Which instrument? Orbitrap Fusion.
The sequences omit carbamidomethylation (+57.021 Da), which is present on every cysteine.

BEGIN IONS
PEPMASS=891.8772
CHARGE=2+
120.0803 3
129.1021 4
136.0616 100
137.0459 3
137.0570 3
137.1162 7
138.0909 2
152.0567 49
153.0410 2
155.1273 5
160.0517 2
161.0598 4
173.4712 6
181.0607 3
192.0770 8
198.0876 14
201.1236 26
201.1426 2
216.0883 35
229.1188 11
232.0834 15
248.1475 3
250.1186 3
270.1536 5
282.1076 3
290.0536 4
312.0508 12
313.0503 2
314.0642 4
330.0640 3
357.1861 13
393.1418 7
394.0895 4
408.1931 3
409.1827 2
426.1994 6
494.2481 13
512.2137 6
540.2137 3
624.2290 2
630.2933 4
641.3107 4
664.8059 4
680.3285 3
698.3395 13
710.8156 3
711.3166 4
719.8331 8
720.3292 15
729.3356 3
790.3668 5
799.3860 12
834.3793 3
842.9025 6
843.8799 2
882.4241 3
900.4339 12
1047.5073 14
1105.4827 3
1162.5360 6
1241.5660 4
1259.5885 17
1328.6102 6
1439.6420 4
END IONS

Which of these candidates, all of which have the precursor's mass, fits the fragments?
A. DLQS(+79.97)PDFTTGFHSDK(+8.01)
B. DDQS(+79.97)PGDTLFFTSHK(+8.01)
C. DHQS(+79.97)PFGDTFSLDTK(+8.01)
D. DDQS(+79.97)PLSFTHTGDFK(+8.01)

A, sequence DLQS(+79.97)PDFTTGFHSDK(+8.01). Matched b and y ions per candidate: 14 for A, 2 for B, 2 for C and 3 for D.

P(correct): 0.99
Peak labels:
| m/z | ion |
|---|---|
| 155.1273 | y(1) |
| 270.1536 | y(2) |
| 494.2481 | y(4) |
| 641.3107 | y(5) |
| 698.3395 | y(6) |
| 799.3860 | y(7) |
| 900.4339 | y(8) |
| 1047.5073 | y(9) |
| 1162.5360 | y(10) |
| 1259.5885 | y(11) |
| 630.2933 | y(11)++ |
| 834.3793 | y(14)++ |
| 229.1188 | b(2) |
| 357.1861 | b(3) |
| 137.1162 | y(1)-H2O |
| 680.3285 | y(6)-H2O |
| 882.4241 | y(8)-H2O |
| 1241.5660 | y(11)-H2O |
| 426.1994 | b(4)-H3PO4 |
| 1328.6102 | b(12)-H3PO4 |
| 664.8059 | b(12)-H3PO4++ |
| 201.1236 | a(2) |
| 842.9025 | precursor-H3PO4++ |
| 120.0803 | immonium F |